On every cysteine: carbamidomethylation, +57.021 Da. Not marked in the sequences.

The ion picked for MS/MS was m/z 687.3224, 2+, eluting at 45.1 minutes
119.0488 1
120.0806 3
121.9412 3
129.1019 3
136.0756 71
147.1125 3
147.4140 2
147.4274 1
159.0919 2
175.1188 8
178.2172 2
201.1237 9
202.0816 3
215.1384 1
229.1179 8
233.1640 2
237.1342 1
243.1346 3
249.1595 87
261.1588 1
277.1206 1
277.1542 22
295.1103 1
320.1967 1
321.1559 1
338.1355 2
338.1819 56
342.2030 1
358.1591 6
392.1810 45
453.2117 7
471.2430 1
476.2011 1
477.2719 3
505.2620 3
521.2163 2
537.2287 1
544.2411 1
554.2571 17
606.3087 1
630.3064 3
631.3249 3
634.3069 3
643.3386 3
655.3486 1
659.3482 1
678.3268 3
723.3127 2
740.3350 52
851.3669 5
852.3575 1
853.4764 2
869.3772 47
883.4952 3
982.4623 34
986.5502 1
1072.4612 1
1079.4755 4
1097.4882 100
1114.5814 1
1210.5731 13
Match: YLDLEWTDYR
Reliability: confident
Chemical formula: C64H88N14O20
Theoretical neutral mass: 1372.6299 Da
Intensity explained: 92%
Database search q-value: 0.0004
Observed mass: 1372.630 Da
Residues whose order the peaks leave open: none
Peak labels: 1097.4882 y8; 249.1595 a2; 136.0756 immonium Y; 338.1819 y2; 740.3350 y5; 869.3772 y6; 392.1810 b3; 982.4623 y7; 277.1542 b2; 554.2571 y4; 1210.5731 y9; 201.1237 int LD-CO; 229.1179 int LD; 175.1188 y1; 453.2117 y3; 358.1591 int DLE; 851.3669 y6-H2O; 1079.4755 y8-H2O; 243.1346 int LE; 634.3069 b5; 477.2719 a4; 505.2620 b4; 723.3127 y5-NH3; 159.0919 immonium W; 215.1384 int LE-CO; 342.2030 int LDL; 471.2430 int LDLE; 606.3087 a5; 544.2411 int DLEW; 537.2287 y4-NH3; 321.1559 y2-NH3; 852.3575 y6-NH3

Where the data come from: Sample details: run type: standard; material: synthetic tryptic peptide pool. Tandem mass spectra were obtained on Orbitrap Fusion ETD by means of HCD fragmentation. Origin: chemical peptide synthesis.